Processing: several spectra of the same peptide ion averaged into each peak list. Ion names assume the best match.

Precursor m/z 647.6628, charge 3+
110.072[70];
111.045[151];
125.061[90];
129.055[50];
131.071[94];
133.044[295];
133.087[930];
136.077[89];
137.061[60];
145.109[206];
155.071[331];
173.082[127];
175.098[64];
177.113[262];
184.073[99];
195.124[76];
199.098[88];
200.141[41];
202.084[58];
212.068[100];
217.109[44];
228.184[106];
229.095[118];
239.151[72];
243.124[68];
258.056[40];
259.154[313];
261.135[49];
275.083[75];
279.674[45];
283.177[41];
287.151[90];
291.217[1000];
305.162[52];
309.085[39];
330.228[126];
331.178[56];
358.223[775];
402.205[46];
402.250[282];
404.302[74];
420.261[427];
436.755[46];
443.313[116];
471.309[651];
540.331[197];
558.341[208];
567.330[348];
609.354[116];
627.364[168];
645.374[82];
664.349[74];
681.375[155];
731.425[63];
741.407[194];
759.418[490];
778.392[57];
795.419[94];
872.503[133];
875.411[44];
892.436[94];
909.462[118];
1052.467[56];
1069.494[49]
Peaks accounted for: 291.217 is y1, 358.223 is b2, 471.309 is b3, 759.418 is b6, 420.261 is y2, 567.330 is y3, 259.154 is b1, 133.044 is immonium C(cam), 402.250 is y2-H2O, 558.341 is b4, 145.109 is intact tag, 540.331 is b4-H2O, 741.407 is b6-H2O, 627.364 is b5-H2O, 681.375 is y4, 872.503 is b7, 330.228 is a2, 229.095 is internal-NN, 909.462 is y6, 443.313 is a3, 184.073 is internal-SN-H2O, 795.419 is y5, 892.436 is y6-NH3, 645.374 is b5, 275.083 is internal-C[Carbamidomethyl]N, 664.349 is y4-NH3, 731.425 is a6, 202.084 is internal-SN, 778.392 is y5-NH3, 1052.467 is y7-NH3, 1069.494 is y7, 402.205 is internal-ISSN
Leading candidate: [iTRAQ4plex]-NVISSNLC[Carbamidomethyl]NNNFEK[iTRAQ4plex], high
Modified residues: an iTRAQ 4-plex tag on the N-terminus, carbamidomethylation on C8 and an iTRAQ 4-plex tag on K14
Molecular formula: C76[13C]6H133N23[15N]2O27S
Matched intensity: 67%
Cleavages seen: 13 of 13
Protein match: Putative histone-lysine N-methyltransferase 1 (SET1, C6KTD2)
Protein positions: 2427-2440

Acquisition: Sample source (organism): Plasmodium falciparum. The fragmentation method was HCD.